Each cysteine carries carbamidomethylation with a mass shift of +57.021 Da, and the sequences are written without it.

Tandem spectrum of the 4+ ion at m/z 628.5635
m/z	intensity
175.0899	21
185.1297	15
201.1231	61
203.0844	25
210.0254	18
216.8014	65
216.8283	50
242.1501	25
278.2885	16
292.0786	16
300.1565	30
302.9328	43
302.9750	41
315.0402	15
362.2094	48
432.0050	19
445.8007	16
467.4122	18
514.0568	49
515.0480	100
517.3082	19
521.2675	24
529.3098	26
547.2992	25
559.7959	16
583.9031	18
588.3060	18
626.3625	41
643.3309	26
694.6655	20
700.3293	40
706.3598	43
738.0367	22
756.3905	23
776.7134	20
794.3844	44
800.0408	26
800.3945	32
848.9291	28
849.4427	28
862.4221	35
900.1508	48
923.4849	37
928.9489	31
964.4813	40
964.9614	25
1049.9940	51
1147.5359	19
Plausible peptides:
* IADLGNACWVHKHFTEDIQTR [0.99]
Modifications: only the fixed ones
Elemental formula: C110H167N33O33S
Calculated mass: 2510.2125 Da
Explained intensity: 25%
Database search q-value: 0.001
Peaks accounted for:
175.0899	21	unknown
185.1297	15	b_2
201.1231	61	unknown
203.0844	25	unknown
210.0254	18	unknown
216.8014	65	unknown
216.8283	50	unknown
242.1501	25	unknown
278.2885	16	unknown
292.0786	16	unknown
300.1565	30	b_3
302.9328	43	unknown
302.9750	41	unknown
315.0402	15	unknown
362.2094	48	unknown
432.0050	19	unknown
445.8007	16	unknown
467.4122	18	unknown
514.0568	49	unknown
515.0480	100	unknown
517.3082	19	y_4
521.2675	24	unknown
529.3098	26	unknown
547.2992	25	unknown
559.7959	16	unknown
583.9031	18	unknown
588.3060	18	unknown
626.3625	41	unknown
643.3309	26	unknown
694.6655	20	unknown
700.3293	40	y_17^3
706.3598	43	y_11^2
738.0367	22	y_18^3
756.3905	23	unknown
776.7134	20	unknown
794.3844	44	unknown
800.0408	26	y_20^3
800.3945	32	unknown
848.9291	28	y_13^2
849.4427	28	unknown
862.4221	35	y_7
900.1508	48	unknown
923.4849	37	unknown
928.9489	31	y_14^2
964.4813	40	y_15^2
964.9614	25	unknown
1049.9940	51	y_17^2
1147.5359	19	unknown

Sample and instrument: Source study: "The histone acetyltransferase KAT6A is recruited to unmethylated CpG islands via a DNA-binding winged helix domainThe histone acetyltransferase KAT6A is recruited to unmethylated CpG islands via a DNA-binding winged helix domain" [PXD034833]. Species sampled: Homo sapiens. Sample details: strain: HEK293; material: cells; extract: FLAG immunoprecipitation. Peptides were produced with trypsin as the protease. The spectra come from Q Exactive HF, and fragmentation was by HCD.